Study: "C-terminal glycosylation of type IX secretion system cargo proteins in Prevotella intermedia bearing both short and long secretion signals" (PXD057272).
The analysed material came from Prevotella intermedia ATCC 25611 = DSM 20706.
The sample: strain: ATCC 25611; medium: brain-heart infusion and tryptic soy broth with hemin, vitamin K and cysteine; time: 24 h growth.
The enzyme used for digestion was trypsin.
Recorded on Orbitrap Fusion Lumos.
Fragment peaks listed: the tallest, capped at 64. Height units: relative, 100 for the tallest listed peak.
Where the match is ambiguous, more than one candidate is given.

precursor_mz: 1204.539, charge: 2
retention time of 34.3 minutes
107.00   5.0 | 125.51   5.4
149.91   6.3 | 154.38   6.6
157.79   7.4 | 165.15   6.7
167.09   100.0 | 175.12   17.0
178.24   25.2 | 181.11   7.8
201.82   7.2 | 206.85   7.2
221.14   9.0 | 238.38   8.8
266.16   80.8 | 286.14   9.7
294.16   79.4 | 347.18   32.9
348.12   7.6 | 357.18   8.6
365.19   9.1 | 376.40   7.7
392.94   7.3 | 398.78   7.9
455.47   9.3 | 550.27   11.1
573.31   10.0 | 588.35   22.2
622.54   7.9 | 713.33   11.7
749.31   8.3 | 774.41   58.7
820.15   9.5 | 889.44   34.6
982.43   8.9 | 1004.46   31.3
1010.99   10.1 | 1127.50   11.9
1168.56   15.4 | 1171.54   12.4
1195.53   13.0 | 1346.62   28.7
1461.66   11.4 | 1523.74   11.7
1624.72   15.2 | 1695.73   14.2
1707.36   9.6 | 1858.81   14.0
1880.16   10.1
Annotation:
167.09	a1
175.12	y1
266.16	a2
294.16	b2
347.18	b3-18
365.19	b3
550.27	b5
588.35	y5
713.33	b6
774.41	y7
889.44	y8
1004.46	y9
1195.53	p-18^2
1346.62	y12
1624.72	y14
1858.81	y16
First choice: H[Carbamidomethyl]VAGQYAYDNLDDDGEAQTLR
Certainty: 55%
Alternative assignments: [Carbamidomethyl]-HVAGQYAYDNLDDDGEAQTLR (confidence 15%)
The site of the modification is ambiguous.
Precursor neutral mass: 2407.063 Da